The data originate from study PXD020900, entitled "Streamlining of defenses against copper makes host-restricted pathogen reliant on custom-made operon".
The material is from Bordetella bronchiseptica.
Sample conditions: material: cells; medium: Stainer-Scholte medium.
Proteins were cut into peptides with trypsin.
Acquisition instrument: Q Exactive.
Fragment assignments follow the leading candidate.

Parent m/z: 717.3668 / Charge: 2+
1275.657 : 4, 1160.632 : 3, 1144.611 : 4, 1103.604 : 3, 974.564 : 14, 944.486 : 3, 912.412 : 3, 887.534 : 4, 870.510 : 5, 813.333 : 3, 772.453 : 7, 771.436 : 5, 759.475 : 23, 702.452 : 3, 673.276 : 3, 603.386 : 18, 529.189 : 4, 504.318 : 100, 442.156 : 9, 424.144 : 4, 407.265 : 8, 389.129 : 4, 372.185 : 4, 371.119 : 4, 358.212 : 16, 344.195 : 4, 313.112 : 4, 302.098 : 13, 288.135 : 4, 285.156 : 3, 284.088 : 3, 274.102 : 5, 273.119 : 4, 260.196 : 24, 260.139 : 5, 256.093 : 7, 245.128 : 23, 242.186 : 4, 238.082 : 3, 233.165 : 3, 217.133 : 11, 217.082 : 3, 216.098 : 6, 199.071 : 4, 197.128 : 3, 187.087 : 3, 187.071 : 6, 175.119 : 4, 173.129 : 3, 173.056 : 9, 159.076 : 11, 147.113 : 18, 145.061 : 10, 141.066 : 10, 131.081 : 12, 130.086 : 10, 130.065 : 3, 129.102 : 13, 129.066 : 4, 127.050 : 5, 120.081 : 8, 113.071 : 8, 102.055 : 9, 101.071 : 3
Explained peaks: y1 +K at 147.113, y2 +L at 260.196, y3 +F at 407.265, y4 +P at 504.318, y5 +V at 603.386, y6 +V at 702.452, y7 +G at 759.475, y8 +Q at 887.534, y9 +S at 974.564, y10 +E at 1103.604, y11 +G at 1160.632, y12 +N(+0.98) at 1275.657, b2 +GT at 159.076, b3 +N(+0.98) at 274.102, y1-18 at 129.102, y1-17 at 130.086, y2-18 at 242.186, y8-17 at 870.510, b2-18 at 141.066, b3-18 at 256.093, b4-18 at 313.112, b5-18 at 442.156, b6-18 at 529.189, b9-18 at 813.333, b10-18 at 912.412, a2 at 131.081, internal-N(+0.98)G-28 at 145.061, internal-N(+0.98)G at 173.056, internal-GE at 187.071, internal-VP at 197.128, internal-TN(+0.98)-18 at 199.071, internal-SQ at 216.098, internal-TN(+0.98) at 217.082, internal-PF-28 at 217.133, internal-PF at 245.128, internal-SQG at 273.119, internal-N(+0.98)GE-18 at 284.088, internal-QGV at 285.156, internal-N(+0.98)GE at 302.098, internal-VPF at 344.195, internal-PFL at 358.212, internal-SQGV at 372.185, internal-N(+0.98)GES at 389.129, imm(Q) at 101.071, imm(E) at 102.055, imm(F) at 120.081
Best match: GTN(+0.98)GESQGVVPFLK
Match confidence: 99%
Alternative assignments: -
Mods: deamidation on N3
Chemical formula: C63H100N16O22
Calculated monoisotopic mass: 1432.7198 Da
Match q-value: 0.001
Protein match: Ribonucleoside-diphosphate reductase (L490_4198, A0ABR4RHX3)
Taxon: Bordetella bronchiseptica